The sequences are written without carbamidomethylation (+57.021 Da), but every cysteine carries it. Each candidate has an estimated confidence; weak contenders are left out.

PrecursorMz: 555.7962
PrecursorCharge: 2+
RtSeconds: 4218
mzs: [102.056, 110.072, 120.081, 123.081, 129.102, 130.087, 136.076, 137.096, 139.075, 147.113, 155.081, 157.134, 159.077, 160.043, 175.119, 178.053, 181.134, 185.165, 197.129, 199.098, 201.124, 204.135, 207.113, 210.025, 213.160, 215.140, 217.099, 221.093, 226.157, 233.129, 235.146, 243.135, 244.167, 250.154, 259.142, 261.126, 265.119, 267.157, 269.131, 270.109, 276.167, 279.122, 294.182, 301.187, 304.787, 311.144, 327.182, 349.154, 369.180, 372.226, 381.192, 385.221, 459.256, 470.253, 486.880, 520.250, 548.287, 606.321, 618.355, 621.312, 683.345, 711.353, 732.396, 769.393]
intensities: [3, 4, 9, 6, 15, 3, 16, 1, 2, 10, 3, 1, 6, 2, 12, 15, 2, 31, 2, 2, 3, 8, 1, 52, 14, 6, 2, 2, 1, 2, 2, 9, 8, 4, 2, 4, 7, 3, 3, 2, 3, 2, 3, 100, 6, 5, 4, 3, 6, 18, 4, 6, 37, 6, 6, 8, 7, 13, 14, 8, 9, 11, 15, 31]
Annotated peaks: y1 = 147.113, y2 = 204.135, y3 = 301.187, y4 = 372.226, y5 = 459.256, y6 = 606.321, y7 = 769.393, b2 = 213.160, y1-H2O = 129.102, y1-NH3 = 130.087, a2 = 185.165, PG internal = 155.081, SA internal = 159.077, LE-CO internal = 215.140, LE internal = 243.135, Imm-E = 102.056, Imm-F = 120.081, Imm-Y = 136.076
Possible sequences:
1) VLEYFSAPGK (confidence 99%)
Modifications: none
Intensity explained: 55%
Backbone bonds with an ion: 8 of 9
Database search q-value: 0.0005
Precursor neutral mass: 1109.578 Da

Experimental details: Species of origin: Chlamydomonas reinhardtii. Recorded for this sample: material: isolated lipid droplets; treatment: nitrogen starvation; genotype: abhd1-2 knockout. The digesting enzyme was trypsin. The mass spectrometer was Q Exactive HF.